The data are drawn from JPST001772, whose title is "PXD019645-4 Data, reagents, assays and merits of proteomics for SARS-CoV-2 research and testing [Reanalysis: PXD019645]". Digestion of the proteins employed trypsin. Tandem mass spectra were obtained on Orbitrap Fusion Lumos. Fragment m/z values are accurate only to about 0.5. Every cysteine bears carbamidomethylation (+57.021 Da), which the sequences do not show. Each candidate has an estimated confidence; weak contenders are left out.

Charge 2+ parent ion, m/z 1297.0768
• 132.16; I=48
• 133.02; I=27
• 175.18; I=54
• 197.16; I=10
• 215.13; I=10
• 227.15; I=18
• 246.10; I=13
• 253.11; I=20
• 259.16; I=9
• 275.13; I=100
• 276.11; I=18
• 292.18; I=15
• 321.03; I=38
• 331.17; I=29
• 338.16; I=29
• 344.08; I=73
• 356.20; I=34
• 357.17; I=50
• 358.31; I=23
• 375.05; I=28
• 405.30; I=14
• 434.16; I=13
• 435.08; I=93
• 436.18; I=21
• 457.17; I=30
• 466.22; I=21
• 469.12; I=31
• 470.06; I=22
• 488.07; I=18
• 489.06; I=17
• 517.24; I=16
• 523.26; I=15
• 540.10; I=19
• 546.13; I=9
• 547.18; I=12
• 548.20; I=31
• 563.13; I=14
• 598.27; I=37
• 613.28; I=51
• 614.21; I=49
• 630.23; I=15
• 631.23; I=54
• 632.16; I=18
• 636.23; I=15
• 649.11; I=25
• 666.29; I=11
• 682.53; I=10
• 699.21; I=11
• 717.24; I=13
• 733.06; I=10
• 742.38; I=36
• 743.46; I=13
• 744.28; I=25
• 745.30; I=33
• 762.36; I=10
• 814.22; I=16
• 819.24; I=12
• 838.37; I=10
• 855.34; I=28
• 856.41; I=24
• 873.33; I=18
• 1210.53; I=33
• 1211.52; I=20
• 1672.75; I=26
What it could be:
* NCCLTLCNFSIPEELEFQYR	very high
Molecular formula: C112H169N29O36S3; Calculated mass: 2592.1447 Da; Mass error: -2.2 ppm; Explained intensity: 41%; Bonds covered: 12 of 19; Measured neutral mass: 2592.139 Da; Residues whose order the peaks leave open: N1-C2, C7-I11, P12-E14
Peak assignments: y1 = 175.18, b2 = 275.13, y2 = 338.16, b3 = 435.08, b3+i = 436.18, y3 = 466.22, b4 = 548.20, y4 = 613.28, b5-H2O = 631.23, b5 = 649.11, y5 = 742.38, y5+i = 743.46, b6-H2O = 744.28, b6-NH3 = 745.30, b6 = 762.36, y6-NH3 = 838.37, y6 = 855.34, y9 = 1210.53, y9+i = 1211.52